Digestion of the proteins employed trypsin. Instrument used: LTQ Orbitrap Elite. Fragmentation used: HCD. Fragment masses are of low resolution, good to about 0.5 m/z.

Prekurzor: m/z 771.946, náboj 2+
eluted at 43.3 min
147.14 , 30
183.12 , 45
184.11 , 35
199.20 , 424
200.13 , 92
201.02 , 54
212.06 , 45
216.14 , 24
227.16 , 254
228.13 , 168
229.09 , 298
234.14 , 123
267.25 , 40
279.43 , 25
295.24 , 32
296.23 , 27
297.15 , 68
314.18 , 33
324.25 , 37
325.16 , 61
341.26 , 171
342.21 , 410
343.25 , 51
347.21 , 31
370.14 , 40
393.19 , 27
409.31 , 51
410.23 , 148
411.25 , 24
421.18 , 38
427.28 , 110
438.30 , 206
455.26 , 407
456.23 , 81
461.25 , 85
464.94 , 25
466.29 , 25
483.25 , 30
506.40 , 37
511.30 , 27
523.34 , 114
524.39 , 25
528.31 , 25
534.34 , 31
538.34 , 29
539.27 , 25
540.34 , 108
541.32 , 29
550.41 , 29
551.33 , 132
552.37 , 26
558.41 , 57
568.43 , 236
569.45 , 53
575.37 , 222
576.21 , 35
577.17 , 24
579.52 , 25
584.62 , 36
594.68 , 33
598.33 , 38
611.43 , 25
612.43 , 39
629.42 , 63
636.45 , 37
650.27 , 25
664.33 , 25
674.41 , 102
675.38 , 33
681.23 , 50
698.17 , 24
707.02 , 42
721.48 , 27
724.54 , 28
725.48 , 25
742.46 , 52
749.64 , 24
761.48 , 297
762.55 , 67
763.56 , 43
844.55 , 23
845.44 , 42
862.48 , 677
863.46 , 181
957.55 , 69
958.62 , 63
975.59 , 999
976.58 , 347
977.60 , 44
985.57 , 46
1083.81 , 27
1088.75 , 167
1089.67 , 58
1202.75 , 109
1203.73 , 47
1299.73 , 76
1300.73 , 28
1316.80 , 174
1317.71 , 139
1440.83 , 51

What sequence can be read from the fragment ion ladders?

The neutral mass of the precursor (m/z 771.946, 2+) is 1541.877 Da.

Take water plus a proton (19.018) as the start and read the y series from the C-terminus:
y1 147.14: +128.12 = K/Q
y2 234.14: +87.00 = S
y3 347.21: +113.07 = L/I
y4 461.25: +114.04 = N
y5 575.37: +114.12 = N
y6 674.41: +99.04 = V
y7 761.48: +87.07 = S
y8 862.48: +101.00 = T
y9 975.59: +113.11 = L/I
y10 1088.75: +113.16 = L/I
y11 1202.75: +114.00 = N
y12 1316.80: +114.05 = N
From the last y ion to the whole peptide (MH+): 226.08 = a gap that could be E + P, or L/I + L/I

Here is the b series, read from the N-terminus and starting from a proton (1.007):
b2 227.16: +226.15 = a gap that could be E + P, or L/I + L/I
b3 341.26: +114.10 = N
b4 455.26: +114.00 = N
b5 568.43: +113.17 = L/I

Reading, N- to C-terminus: <gap 226.15>NNLLTSVNNLS(K/Q) (unresolved stretches are given as masses). I and L are not distinguished.

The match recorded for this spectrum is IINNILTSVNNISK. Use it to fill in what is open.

II weighs 226.168, for the gap of 226.15.
Whole peptide: calculated 1541.878 Da, measured 1541.877.

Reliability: 0.99
Labelled peaks:
y1	147.14
y2	234.14
y3	347.21
y4	461.25
y5	575.37
y6	674.41
y7	761.48
y8	862.48
y9	975.59
y10	1088.75
y11	1202.75
y12	1316.80
b2	227.16
b3	341.26
b4	455.26
b5	568.43
y2-H2O	216.14
y5-NH3	558.41
y8-H2O	844.55
y8-NH3	845.44
y9-H2O	957.55
y12-NH3	1299.73
b3-NH3	324.25
b4-NH3	438.30
b5-H2O	550.41
b5-NH3	551.33
a2	199.20
a4	427.28
a5	540.34
b4 iso1	456.23
b5-NH3 iso1	552.37
b5 iso1	569.45
y5 iso1	576.21
y6 iso1	675.38
y7 iso1	762.55
y8 iso1	863.46
y9 iso1	976.58
y10 iso1	1089.67
y11 iso1	1203.73
y12-NH3 iso1	1300.73
y12 iso1	1317.71